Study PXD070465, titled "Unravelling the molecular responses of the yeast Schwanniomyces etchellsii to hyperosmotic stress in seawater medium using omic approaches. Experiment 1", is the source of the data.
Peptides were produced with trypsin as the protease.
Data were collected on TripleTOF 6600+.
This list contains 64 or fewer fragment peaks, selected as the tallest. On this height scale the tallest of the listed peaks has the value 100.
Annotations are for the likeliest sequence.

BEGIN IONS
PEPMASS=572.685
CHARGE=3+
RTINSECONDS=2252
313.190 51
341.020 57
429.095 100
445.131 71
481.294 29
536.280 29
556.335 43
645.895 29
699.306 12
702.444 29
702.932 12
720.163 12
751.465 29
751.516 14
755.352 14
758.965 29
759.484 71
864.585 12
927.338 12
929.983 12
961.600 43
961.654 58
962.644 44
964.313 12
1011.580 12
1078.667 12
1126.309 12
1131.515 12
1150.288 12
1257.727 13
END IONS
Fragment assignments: 313.190 -> b(3), 645.895 -> y(11)++, 702.444 -> y(12)++, 758.965 -> y(13)++, 864.585 -> y(7), 1078.667 -> b(10)
Sequence: AQLLDTLPLLIQHLK
Estimated probability: 90%
Not ruled out: none
Explained intensity: 18%; Measured neutral mass: 1715.033 Da